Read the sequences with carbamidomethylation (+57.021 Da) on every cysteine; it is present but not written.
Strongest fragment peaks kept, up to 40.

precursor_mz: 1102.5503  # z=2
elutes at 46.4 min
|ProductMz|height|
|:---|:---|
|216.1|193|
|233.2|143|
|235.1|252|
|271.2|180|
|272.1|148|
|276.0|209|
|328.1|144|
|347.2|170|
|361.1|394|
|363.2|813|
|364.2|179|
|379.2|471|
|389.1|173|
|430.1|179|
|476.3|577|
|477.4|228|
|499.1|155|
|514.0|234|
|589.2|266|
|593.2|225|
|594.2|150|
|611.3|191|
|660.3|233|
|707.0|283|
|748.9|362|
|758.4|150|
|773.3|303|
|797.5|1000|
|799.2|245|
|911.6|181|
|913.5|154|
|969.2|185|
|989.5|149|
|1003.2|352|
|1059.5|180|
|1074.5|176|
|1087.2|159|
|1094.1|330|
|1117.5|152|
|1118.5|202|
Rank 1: YSQMTPHELNTEIALLSEK (prob. 0.99)
Modifications: none
Formula: C96H154N24O33S
Calculated monoisotopic mass: 2203.0831 Da
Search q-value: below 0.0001
Protein: Uncharacterized protein YfhH (yfhH, O31576)
Location: 5-23
Organism: Bacillus subtilis
Observed mass: 2203.086 Da
Order not fixed by the main ion series: Y1-Q3, M4-T5, H7-L9, T11-E12, E18-K19
Interpreted peaks: b2-H2O 233.2 | y2 276.0 | b3-H2O 361.1 | y3 363.2 | y3 13C 364.2 | b3 379.2 | y4 476.3 | y4 13C 477.4 | y5 589.2 | b5-H2O 593.2 | b5 611.3 | y6 660.3 | y13(2+) 748.9 | y7 773.3 | y14(2+) 797.5 | y16(2+) 913.5 | y9 1003.2 | b9 1087.2 | y10 1117.5

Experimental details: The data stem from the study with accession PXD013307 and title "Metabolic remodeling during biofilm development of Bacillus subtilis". The sample originates from Bacillus subtilis subsp. subtilis NCIB 3610 = ATCC 6051 = DSM 10. Conditions of this sample: strain: NCIB 3610; material: pellicle biofilm cells; time: 32 h. The peptides come from proteins digested with trypsin. Dissociation method: HCD. Low-resolution MS/MS; allow 0.5 m/z on fragment masses.